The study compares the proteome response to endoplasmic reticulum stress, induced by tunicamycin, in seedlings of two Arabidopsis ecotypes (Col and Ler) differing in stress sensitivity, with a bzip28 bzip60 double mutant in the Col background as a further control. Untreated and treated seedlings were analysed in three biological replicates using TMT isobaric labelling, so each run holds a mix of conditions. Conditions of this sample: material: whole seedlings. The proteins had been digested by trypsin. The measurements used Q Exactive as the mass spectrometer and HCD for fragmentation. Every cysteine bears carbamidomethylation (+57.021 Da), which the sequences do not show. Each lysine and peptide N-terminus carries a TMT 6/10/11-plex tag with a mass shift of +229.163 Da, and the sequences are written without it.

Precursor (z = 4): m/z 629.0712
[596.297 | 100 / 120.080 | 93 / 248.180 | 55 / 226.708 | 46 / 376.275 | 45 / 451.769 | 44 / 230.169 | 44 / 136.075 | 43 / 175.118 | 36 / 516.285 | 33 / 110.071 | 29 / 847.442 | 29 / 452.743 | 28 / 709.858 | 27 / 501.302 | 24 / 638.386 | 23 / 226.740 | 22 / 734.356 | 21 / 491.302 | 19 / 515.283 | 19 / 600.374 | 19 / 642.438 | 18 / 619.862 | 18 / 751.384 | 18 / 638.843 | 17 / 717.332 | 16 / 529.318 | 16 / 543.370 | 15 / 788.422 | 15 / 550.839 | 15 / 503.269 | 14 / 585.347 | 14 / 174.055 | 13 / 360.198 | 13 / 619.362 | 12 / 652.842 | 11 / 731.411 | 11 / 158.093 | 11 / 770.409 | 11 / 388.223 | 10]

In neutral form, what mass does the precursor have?
2512.256 Da, calculated as (m/z − 1.00728) × 4.

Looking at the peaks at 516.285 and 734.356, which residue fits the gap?
gap=218.071; residue=tryptophan (W) with dioxidation; residue mass=218.069

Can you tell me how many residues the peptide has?
The peptide has 20 residues.

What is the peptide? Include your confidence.
LTGHHETADINTFLW[Dioxidation]GVANR, good, 90%

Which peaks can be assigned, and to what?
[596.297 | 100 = b9^2 / 120.080 | 93 = immonium F / 248.180 | 55 = ? / 226.708 | 46 = ? / 376.275 | 45 = ? / 451.769 | 44 = ? / 230.169 | 44 = tag ion / 136.075 | 43 = ? / 175.118 | 36 = y1 / 516.285 | 33 = y5 / 110.071 | 29 = immonium H / 847.442 | 29 = y7 / 452.743 | 28 = b6^2 / 709.858 | 27 = b11^2 / 501.302 | 24 = ? / 638.386 | 23 = b4 / 226.740 | 22 = ? / 734.356 | 21 = y6 / 491.302 | 19 = ? / 515.283 | 19 = ? / 600.374 | 19 = ? / 642.438 | 18 = ? / 619.862 | 18 = ? / 751.384 | 18 = b12-18^2 / 638.843 | 17 = ? / 717.332 | 16 = y6-17 / 529.318 | 16 = ? / 543.370 | 15 = ? / 788.422 | 15 = ? / 550.839 | 15 = ? / 503.269 | 14 = b7^2 / 585.347 | 14 = ? / 174.055 | 13 = ? / 360.198 | 13 = y3 / 619.362 | 12 = ? / 652.842 | 11 = b10^2 / 731.411 | 11 = ? / 158.093 | 11 = y1-17 / 770.409 | 11 = ? / 388.223 | 10 = b5^2]